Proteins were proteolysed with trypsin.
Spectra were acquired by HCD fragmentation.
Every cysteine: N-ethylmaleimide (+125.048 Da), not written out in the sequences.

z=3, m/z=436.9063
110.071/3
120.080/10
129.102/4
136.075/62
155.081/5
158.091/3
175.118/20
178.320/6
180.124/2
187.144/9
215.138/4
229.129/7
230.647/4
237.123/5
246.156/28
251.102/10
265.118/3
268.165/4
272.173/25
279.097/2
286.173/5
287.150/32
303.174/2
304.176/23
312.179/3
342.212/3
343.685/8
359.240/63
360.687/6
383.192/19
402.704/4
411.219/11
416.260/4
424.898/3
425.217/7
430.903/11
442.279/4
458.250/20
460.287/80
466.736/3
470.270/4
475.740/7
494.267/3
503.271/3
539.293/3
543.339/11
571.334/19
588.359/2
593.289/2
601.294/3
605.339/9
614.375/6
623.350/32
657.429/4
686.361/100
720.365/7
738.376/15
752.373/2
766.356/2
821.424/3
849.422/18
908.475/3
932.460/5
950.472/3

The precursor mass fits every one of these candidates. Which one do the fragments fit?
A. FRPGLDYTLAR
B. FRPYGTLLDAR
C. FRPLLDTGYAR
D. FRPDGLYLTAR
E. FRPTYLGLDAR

A - FRPGLDYTLAR. Matches (b and y ions) = 21 for A, 5 for B, 5 for C, 13 for D and 5 for E.

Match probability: 99%
What each peak is:
* 120.080 = immonium F
* 136.075 = immonium Y
* 155.081 = int PG
* 158.091 = y1-NH3
* 175.118 = y1
* 180.124 = y3²⁺
* 187.144 = int TL-CO
* 215.138 = int TL
* 229.129 = y2-NH3
* 230.647 = y4²⁺
* 237.123 = int YT-CO
* 246.156 = y2
* 251.102 = int DY-CO
* 265.118 = int YT
* 268.165 = int PGL
* 279.097 = int DY
* 286.173 = b5²⁺
* 287.150 = b2-NH3
* 303.174 = y5-H2O²⁺
* 304.176 = b2
* 312.179 = y5²⁺
* 342.212 = y3-NH3
* 343.685 = b6²⁺
* 359.240 = y3
* 360.687 = y6-H2O²⁺
* 383.192 = int PGLD
* 425.217 = b7²⁺
* 430.903 = precursor-H2O³⁺
* 442.279 = y4-H2O
* 458.250 = b4
* 460.287 = y4
* 466.736 = b8-H2O²⁺
* 475.740 = b8²⁺
* 494.267 = y9-H2O²⁺
* 503.271 = y9²⁺
* 543.339 = a5
* 571.334 = b5
* 605.339 = y5-H2O
* 623.350 = y5
* 686.361 = b6
* 720.365 = y6-H2O
* 738.376 = y6
* 821.424 = a7
* 849.422 = b7
* 908.475 = y8
* 932.460 = b8-H2O
* 950.472 = b8